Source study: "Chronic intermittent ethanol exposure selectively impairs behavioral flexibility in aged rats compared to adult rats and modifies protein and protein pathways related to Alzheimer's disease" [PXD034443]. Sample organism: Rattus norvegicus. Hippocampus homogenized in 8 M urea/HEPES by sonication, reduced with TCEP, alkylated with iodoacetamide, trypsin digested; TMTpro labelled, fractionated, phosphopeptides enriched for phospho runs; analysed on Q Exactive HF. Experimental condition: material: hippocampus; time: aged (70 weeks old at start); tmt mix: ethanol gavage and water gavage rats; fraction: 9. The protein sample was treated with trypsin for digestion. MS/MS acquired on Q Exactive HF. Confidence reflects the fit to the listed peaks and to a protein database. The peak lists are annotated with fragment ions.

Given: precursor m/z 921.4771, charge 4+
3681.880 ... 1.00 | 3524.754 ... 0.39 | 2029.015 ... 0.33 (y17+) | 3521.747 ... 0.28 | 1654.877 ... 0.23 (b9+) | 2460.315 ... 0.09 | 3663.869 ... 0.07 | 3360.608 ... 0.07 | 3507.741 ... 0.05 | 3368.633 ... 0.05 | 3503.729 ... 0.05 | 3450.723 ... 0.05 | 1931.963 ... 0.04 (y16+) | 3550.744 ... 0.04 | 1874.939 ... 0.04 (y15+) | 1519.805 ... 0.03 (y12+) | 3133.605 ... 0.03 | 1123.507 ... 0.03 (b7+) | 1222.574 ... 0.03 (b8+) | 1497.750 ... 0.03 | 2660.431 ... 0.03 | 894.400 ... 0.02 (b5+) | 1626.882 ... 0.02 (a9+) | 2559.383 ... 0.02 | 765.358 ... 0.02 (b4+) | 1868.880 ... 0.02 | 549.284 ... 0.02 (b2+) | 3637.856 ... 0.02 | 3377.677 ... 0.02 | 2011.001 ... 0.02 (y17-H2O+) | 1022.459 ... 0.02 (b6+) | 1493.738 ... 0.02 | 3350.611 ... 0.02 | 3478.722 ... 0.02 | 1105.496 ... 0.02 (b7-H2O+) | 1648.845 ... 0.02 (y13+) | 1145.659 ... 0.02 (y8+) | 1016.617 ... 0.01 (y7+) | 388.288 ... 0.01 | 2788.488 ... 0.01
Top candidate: [TMTpro]-EDSEEQTVK[TMTpro]PGPEEGTSEEGK[TMTpro]GPPTR
Estimated confidence: 99%
Alternatives: nothing close
Modified residues: a TMTpro tag on the N-terminus, a TMTpro tag on K9 and a TMTpro tag on K21
Molecular formula: C137[13C]21H255N35[15N]6O58
Residues whose order the peaks leave open: E1-D2, S3-E4, P12-E13, G15-E18, G20-R26